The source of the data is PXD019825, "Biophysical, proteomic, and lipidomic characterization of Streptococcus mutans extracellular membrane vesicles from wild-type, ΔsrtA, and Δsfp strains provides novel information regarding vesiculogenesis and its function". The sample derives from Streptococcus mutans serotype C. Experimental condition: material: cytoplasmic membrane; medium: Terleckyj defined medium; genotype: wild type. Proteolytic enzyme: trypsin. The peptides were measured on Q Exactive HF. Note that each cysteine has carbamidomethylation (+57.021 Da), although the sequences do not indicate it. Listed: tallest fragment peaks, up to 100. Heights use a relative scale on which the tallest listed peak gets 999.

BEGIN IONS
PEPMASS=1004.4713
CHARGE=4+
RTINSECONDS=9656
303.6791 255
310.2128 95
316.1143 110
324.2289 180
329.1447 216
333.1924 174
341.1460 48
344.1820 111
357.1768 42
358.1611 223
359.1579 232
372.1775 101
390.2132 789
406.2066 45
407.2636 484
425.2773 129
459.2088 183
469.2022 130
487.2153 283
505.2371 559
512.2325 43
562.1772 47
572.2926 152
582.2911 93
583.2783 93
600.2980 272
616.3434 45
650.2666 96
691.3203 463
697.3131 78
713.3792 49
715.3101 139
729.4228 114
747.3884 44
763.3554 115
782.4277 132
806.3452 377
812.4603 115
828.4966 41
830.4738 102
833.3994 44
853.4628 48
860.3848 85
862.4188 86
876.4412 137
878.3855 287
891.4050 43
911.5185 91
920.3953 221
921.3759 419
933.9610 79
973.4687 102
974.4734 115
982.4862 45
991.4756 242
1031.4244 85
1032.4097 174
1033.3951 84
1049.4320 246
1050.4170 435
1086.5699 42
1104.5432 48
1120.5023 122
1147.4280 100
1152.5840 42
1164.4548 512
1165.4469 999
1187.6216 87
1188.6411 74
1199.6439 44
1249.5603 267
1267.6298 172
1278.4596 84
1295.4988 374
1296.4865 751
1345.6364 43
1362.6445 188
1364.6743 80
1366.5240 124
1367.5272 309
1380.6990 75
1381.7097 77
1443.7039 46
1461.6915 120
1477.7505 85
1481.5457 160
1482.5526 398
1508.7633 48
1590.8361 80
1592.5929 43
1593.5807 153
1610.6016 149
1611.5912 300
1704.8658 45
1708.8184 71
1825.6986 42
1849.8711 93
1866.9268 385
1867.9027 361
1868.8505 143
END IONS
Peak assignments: y9 1165.4469; y3 390.2132; y10 1296.4865; y4 505.2371; y5 691.3203; y8 1050.4170; y7 921.3759; y12 1482.5526; b16 1866.9268; y6 806.3452; y11 1367.5272; y13 1611.5912; b8 878.3855; b5 487.2153; b6 600.2980; b11 1249.5603; b9 991.4756; b4 359.1579; int IED 358.1611; int AEQ 329.1447; b12 1362.6445; int TIED 459.2088; int PII 324.2289; y2 333.1924; y8-H2O 1032.4097; y13-H2O 1593.5807; b5-H2O 469.2022; int PIIT 425.2773; b10 1120.5023; b9-H2O+i 974.4734; int TIE 344.1820; int EDA 316.1143; b9-H2O 973.4687; int IEE 372.1775; y9-H2O 1147.4280; b16-NH3 1849.8711; b6-NH3 583.2783; b6-H2O 582.2911; b8-H2O 860.3848; y10-H2O 1278.4596; y8-NH3 1033.3951; b16²⁺ 933.9610; b7-H2O 697.3131; b4-H2O 341.1460; b13-H2O 1443.7039; int NKY 406.2066; b17²⁺ 982.4862; int QID 357.1768; b19-H2O²⁺ 1086.5699
Rank 1: SAAEQIDYIEELVNKYPIITIEDAMDEN[Deamidated]DWDGWK
Posterior probability: 90%
Also possible: SAAEQIDYIEELVNKYPIITIEDAMDENDWDGWK with an M+1 precursor (10%)
PTMs: deamidation on N28; Formula: C179H264N40O63S; Share of listed intensity explained: 65%; Bond coverage: 22 of 33; Organism: Streptococcus mutans; Order not fixed by the main ion series: S1-E4, D7-Y8, V13-Y16, I18-I21, W33-K34